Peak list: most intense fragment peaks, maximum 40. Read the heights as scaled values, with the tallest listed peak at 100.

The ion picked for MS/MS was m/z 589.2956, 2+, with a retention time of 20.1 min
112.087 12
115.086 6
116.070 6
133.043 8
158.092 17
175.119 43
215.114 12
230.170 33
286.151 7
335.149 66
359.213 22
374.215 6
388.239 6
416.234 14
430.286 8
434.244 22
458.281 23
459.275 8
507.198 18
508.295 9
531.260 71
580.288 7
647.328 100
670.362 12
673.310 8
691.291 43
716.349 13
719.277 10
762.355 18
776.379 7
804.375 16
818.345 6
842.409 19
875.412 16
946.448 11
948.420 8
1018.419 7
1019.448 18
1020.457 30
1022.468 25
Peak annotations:
| m/z | ion |
|---|---|
| 175.119 | y1+ |
| 374.215 | y4+ |
| 647.328 | y6+ |
| 762.355 | y7+ |
| 416.234 | b2+ |
| 531.260 | b3+ |
| 691.291 | b4+ |
| 804.375 | b5+ |
| 875.412 | b6+ |
| 946.448 | b7+ |
| 158.092 | y1-NH3+ |
| 215.114 | y2-NH3+ |
| 286.151 | y3-NH3+ |
| 388.239 | a2+ |
| 776.379 | a5+ |
| 580.288 | precursor-H2O++ |
| 112.087 | imm. R-NH3 |
| 133.043 | imm. C(cam) |
| 230.170 | cleaved tag |
Peptide matches:
  [TMT6plex]-GEN[Deamidated]C[Carbamidomethyl]IAAGR (prob. 99%)
Mods: a TMT 6/10/11-plex tag on the N-terminus, deamidation on N3 and carbamidomethylation on C4 | Molecular formula: C44[13C]4H81N14[15N]O17S | Precursor mass error: +0.5 ppm | Bond coverage: 7 of 8 | Neutral mass: 1176.577 Da

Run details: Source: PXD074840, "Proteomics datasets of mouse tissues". Sample origin: Mus musculus. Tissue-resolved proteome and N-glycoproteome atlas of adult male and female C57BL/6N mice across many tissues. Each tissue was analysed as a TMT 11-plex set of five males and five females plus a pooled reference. Conditions of this sample: strain: C57BL/6N; sex: male and female mixed in TMT set. The proteins were cleaved with trypsin. The measurements used Orbitrap Exploris 240 as the mass spectrometer and HCD for fragmentation.